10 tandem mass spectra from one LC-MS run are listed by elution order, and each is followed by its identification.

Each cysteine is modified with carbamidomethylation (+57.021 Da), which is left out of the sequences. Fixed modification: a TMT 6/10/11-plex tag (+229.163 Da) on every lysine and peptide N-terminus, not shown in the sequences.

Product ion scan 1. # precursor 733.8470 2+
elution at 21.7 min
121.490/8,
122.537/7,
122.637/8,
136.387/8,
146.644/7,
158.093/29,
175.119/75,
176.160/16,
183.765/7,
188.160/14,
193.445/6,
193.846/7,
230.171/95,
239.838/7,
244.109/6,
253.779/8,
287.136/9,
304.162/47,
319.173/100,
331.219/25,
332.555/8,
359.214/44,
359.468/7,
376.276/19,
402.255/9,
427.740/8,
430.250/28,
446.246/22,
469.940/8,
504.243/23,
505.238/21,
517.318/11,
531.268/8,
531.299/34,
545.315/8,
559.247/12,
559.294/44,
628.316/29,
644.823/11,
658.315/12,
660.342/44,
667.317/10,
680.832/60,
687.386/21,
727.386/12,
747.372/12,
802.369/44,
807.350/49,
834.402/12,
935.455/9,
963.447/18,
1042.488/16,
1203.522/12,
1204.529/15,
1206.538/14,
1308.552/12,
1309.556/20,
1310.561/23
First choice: ESVDSSEAEER
Confidence in the match: very high, 99%
Peak labels: 158.093 = y1-NH3, 175.119 = y1, 230.171 = cleaved tag, 287.136 = y2-NH3, 304.162 = y2, 331.219 = a1, 359.214 = b1, 446.246 = b2, 504.243 = y4, 517.318 = a3, 545.315 = b3, 660.342 = b4, 747.372 = b5, 807.350 = y7, 834.402 = b6, 935.455 = a7, 963.447 = b7

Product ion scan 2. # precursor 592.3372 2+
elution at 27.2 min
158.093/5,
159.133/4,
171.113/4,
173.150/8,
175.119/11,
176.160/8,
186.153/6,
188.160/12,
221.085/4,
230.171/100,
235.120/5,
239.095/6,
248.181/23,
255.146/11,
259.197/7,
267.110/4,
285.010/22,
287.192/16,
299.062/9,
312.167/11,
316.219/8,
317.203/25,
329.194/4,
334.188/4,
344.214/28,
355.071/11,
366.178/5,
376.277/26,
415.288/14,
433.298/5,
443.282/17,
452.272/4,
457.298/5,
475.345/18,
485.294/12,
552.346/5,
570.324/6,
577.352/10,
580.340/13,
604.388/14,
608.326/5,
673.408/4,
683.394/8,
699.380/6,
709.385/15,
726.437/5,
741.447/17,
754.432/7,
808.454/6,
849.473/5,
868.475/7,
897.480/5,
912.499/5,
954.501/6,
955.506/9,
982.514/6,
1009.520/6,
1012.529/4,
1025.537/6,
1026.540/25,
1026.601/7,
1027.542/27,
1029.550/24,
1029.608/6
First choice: GPTPTATGPR
Confidence in the match: very high, 99%
Peak labels: 158.093 = y1-NH3, 175.119 = y1, 230.171 = cleaved tag, 255.146 = y2-NH3, 259.197 = a1, 287.192 = b1, 312.167 = y3-NH3, 329.194 = y3, 457.298 = a3, 485.294 = b3, 683.394 = b5, 699.380 = y7, 726.437 = a6, 754.432 = b6, 897.480 = y9, 912.499 = b8

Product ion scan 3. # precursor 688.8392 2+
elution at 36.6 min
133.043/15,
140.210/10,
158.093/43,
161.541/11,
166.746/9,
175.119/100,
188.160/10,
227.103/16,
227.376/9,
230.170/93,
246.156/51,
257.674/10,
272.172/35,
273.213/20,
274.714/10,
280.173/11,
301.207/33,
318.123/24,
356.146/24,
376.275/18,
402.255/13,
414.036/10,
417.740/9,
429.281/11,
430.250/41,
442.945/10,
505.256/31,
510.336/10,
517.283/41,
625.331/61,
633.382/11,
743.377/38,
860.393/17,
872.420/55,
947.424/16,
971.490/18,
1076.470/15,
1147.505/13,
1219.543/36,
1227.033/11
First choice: AESPEEVACR
Confidence in the match: very high, 99%
Peak labels: 133.043 = imm C(cam), 158.093 = y1-NH3, 175.119 = y1, 227.103 = internal-PE, 230.170 = cleaved tag, 273.213 = a1, 301.207 = b1, 318.123 = y2-NH3, 356.146 = internal-PEE, 402.255 = a2, 430.250 = b2, 505.256 = y4, 517.283 = b3, 743.377 = b5, 860.393 = y7, 872.420 = b6, 947.424 = y8, 971.490 = b7, 1076.470 = y9

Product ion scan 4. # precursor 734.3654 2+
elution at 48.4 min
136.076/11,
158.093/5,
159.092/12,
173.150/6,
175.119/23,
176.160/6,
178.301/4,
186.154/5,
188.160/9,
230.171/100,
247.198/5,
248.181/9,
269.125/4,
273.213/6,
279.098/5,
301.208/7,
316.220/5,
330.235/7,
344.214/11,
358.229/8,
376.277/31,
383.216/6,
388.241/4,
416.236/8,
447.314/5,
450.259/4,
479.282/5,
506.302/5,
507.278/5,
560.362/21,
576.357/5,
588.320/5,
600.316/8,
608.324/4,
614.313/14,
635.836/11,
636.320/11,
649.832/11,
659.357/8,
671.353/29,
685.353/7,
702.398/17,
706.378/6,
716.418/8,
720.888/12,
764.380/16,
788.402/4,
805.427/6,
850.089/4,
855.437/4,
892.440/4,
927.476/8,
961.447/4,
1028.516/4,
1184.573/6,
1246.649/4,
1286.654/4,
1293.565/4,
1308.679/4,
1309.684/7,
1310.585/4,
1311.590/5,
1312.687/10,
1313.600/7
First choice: NYEQWQSQR
Confidence in the match: very high, 98%
Peak labels: 136.076 = imm Y, 158.093 = y1-NH3, 159.092 = imm W, 175.119 = y1, 230.171 = cleaved tag, 316.220 = a1, 344.214 = b1, 479.282 = a2, 507.278 = b2, 608.324 = a3, 636.320 = b3, 764.380 = b4, 961.447 = y7

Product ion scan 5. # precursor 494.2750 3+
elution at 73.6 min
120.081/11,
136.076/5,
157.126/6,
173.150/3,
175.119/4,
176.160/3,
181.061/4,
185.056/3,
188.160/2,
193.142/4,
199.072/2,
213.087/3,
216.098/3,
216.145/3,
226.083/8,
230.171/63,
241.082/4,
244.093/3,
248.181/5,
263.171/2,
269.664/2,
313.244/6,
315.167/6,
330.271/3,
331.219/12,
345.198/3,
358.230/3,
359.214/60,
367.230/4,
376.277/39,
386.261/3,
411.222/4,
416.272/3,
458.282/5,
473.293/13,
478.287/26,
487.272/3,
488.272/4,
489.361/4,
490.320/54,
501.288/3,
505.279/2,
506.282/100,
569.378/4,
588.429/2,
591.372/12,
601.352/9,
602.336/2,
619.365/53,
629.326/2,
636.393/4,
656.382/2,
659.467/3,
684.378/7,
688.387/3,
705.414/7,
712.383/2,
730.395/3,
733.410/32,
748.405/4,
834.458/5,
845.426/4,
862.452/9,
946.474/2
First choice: EFLNEENK
Confidence in the match: very high, 99%
Peak labels: 120.081 = imm F, 216.098 = internal-NE-CO, 226.083 = internal-NE-H2O, 230.171 = cleaved tag, 244.093 = internal-NE, 331.219 = a1, 359.214 = b1, 376.277 = y1, 473.293 = y2-NH3, 478.287 = a2, 488.272 = y6^2, 490.320 = y2, 506.282 = b2, 591.372 = a3, 601.352 = b3-H2O, 602.336 = y3-NH3, 619.365 = b3, 705.414 = a4, 730.395 = y4-H2O, 733.410 = b4, 748.405 = y4, 834.458 = a5, 845.426 = b5-NH3, 862.452 = b5

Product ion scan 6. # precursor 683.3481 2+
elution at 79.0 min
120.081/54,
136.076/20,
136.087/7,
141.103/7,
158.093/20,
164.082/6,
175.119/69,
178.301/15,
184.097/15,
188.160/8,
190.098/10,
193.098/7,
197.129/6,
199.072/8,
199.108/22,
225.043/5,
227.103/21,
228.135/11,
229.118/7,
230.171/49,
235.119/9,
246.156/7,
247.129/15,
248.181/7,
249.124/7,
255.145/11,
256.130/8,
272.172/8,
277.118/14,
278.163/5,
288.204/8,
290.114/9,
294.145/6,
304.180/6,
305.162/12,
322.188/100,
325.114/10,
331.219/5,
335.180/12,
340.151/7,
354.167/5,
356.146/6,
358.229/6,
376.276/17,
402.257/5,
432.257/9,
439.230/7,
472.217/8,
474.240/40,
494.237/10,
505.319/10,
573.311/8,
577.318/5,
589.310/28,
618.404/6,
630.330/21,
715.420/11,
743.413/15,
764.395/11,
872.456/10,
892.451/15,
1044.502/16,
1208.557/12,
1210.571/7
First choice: EDVGLEGDFR
Confidence in the match: very high, 99%
Peak labels: 120.081 = imm F, 158.093 = y1-NH3, 175.119 = y1, 230.171 = cleaved tag, 305.162 = y2-NH3, 322.188 = y2, 331.219 = a1, 474.240 = b2, 494.237 = y4, 573.311 = b3, 630.330 = b4, 715.420 = a5, 743.413 = b5, 872.456 = b6, 892.451 = y8, 1044.502 = b8

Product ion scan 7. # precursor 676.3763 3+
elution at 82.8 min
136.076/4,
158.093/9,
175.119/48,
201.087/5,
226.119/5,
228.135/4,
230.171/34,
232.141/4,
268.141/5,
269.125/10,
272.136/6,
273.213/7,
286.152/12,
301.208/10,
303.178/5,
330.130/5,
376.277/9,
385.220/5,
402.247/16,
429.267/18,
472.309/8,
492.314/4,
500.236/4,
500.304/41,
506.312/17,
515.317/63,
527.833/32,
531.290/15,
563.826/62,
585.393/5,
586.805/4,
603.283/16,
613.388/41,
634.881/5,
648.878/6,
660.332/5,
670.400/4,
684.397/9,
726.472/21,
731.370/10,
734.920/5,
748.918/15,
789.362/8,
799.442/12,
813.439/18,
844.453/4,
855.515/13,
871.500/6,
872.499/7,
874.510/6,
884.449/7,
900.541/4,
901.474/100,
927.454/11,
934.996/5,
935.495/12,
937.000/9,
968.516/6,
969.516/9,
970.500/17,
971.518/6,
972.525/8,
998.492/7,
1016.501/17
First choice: AQALLERDGLAEEVQR
Confidence in the match: very high, 99%
Peak labels: 158.093 = y1-NH3, 175.119 = y1, 201.087 = internal-AE, 228.135 = internal-VQ, 230.171 = cleaved tag, 272.136 = internal-RD, 273.213 = a1, 286.152 = y2-NH3, 301.208 = b1, 303.178 = y2, 330.130 = internal-AEE, 385.220 = y3-NH3, 402.247 = y3, 429.267 = b2, 472.309 = a3, 500.236 = y9-NH3^2, 500.304 = b3, 506.312 = b7^2, 531.290 = y4, 563.826 = b8^2, 585.393 = a4, 586.805 = y10^2, 613.388 = b4, 648.878 = b10^2, 660.332 = y5, 684.397 = b11^2, 726.472 = b5, 731.370 = y6, 748.918 = b12^2, 813.439 = b13^2, 844.453 = y7, 855.515 = b6, 884.449 = y8-NH3, 901.474 = y8, 998.492 = y9-H2O, 1016.501 = y9

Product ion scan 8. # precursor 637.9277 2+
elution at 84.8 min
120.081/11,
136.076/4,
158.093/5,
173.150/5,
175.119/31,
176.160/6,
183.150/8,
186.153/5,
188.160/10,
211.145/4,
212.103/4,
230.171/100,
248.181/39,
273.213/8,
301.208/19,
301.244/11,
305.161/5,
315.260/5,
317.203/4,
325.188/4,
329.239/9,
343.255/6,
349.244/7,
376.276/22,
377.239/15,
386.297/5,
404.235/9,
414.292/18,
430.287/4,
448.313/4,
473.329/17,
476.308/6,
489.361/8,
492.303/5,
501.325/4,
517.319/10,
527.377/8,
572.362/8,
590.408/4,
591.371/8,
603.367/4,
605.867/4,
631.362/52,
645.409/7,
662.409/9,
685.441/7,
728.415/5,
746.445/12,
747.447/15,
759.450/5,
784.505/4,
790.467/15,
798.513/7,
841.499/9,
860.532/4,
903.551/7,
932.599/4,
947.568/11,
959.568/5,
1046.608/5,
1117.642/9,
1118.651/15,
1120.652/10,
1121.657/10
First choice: LSAAITLK
Confidence in the match: high, 90%
Peak labels: 230.171 = cleaved tag, 315.260 = a1, 343.255 = b1, 376.276 = y1, 430.287 = b2, 473.329 = a3, 489.361 = y2, 501.325 = b3, 572.362 = b4, 590.408 = y3, 685.441 = b5, 932.599 = y7
Likely also present: SSLNPILFR/2 at m/z 638.39, with 175.119 = y1, 404.235 = b2, 517.319 = b3, 631.362 = b4, 645.409 = y5, 728.415 = b5, 759.450 = y6, 841.499 = b6, 959.568 = y8

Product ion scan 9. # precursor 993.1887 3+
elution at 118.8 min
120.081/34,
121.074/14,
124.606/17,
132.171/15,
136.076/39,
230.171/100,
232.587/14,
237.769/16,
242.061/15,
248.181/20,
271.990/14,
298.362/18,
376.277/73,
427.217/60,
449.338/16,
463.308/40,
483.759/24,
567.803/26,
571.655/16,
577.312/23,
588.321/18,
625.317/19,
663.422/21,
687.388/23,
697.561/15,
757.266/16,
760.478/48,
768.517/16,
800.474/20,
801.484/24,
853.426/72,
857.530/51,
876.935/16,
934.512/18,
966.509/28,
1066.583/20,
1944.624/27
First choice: HEEIDLVSLEEFYSEAPPSISK
Confidence in the match: high, 90%
Peak labels: 120.081 = imm F, 136.076 = imm Y, 230.171 = cleaved tag, 376.277 = y1, 427.217 = b5^2, 463.308 = y2, 483.759 = b6^2, 567.803 = b8-H2O^2, 625.317 = b3, 663.422 = y4, 760.478 = y5, 853.426 = b5, 857.530 = y6, 966.509 = b6

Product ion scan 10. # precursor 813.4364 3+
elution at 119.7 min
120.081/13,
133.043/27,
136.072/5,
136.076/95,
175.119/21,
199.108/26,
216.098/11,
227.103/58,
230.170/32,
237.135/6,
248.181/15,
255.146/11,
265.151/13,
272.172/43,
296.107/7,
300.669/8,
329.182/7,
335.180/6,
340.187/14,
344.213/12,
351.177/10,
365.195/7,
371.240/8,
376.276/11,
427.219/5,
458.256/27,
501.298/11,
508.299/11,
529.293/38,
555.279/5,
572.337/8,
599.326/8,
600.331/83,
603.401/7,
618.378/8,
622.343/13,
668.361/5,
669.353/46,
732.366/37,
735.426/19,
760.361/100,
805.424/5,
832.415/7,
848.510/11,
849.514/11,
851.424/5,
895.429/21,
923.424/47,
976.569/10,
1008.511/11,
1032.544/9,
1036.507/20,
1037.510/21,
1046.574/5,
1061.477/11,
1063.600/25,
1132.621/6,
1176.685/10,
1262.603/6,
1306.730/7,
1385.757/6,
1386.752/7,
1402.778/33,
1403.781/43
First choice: NNAACYLPEISQLLNHVPR
Confidence in the match: very high, 99%
Peak labels: 133.043 = imm C(cam), 136.076 = imm Y, 175.119 = y1, 199.108 = internal-PE-CO, 216.098 = internal-SQ, 227.103 = internal-PE, 230.170 = cleaved tag, 237.135 = internal-HV, 255.146 = y2-NH3, 272.172 = y2, 329.182 = internal-ISQ, 340.187 = internal-LPE, 344.213 = b1, 351.177 = internal-NHV, 365.195 = internal-LNH, 371.240 = y3, 427.219 = internal-PEIS, 458.256 = b2, 501.298 = a3, 508.299 = y4, 529.293 = b3, 555.279 = internal-PEISQ, 572.337 = a4, 600.331 = b4, 622.343 = y5, 668.361 = internal-PEISQL, 732.366 = a5, 735.426 = y6, 760.361 = b5, 848.510 = y7, 849.514 = y7+i, 895.429 = a6, 923.424 = b6, 976.569 = y8, 1008.511 = a7, 1036.507 = b7, 1037.510 = b7+i, 1046.574 = y9-NH3, 1063.600 = y9, 1176.685 = y10, 1262.603 = b9, 1385.757 = y12-NH3, 1386.752 = y12-NH3+i, 1402.778 = y12, 1403.781 = y12+i

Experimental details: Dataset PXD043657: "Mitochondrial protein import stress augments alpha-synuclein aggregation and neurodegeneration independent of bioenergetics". Species of origin: Mus musculus. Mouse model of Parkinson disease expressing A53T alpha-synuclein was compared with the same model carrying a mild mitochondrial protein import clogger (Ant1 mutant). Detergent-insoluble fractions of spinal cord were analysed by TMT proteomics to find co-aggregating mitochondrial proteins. Recorded for this sample: material: spinal cord, Triton X-100 insoluble fraction; extract: 0.5% Triton X-100 insoluble fraction. Proteins were cut into peptides with trypsin. Spectrometer: Orbitrap Fusion Lumos.